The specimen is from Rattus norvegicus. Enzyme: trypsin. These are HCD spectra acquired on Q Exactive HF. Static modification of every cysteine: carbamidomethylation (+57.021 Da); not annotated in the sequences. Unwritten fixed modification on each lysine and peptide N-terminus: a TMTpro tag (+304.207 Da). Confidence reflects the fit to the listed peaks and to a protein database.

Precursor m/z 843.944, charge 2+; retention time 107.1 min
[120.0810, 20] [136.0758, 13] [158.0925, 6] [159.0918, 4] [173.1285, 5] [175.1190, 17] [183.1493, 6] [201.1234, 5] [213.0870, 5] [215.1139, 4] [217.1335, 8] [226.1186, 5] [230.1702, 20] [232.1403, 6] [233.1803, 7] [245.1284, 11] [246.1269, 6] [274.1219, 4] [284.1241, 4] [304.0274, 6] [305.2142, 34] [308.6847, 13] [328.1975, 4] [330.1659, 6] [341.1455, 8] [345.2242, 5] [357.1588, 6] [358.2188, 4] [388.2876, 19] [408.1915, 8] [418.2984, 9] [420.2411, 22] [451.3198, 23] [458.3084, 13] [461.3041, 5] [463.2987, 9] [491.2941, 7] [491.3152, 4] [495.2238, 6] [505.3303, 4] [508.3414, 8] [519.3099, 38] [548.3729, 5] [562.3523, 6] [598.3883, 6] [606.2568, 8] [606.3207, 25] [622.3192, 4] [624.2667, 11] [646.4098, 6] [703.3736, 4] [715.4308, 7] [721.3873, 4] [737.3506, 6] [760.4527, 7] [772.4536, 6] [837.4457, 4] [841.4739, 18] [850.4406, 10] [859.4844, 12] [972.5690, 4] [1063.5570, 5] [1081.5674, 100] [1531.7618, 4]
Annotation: 175.1190 y1, 232.1403 y2, 345.2242 y3, 458.3084 y4, 837.4457 y7, 1081.5674 y9, 491.2941 b1, 606.3207 b2, 703.3736 b3, 850.4406 b4, 158.0925 y1-NH3, 215.1139 y2-NH3, 328.1975 y3-NH3, 1063.5570 y9-H2O, 463.2987 a1, 330.1659 int SEI, 408.1915 int PFY, 495.2238 int PFYS, 624.2667 int PFYSE, 737.3506 int PFYSEI, 120.0810 imm. F, 136.0758 imm. Y, 159.0918 imm. W, 305.2142 tag ion
Candidate: WDPFYSEILGR
Conf.: firm, 99%
PTMs: only the fixed ones; Calculated monoisotopic mass: 1685.8738 Da; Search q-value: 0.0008; Residues whose order the peaks leave open: Y5-E7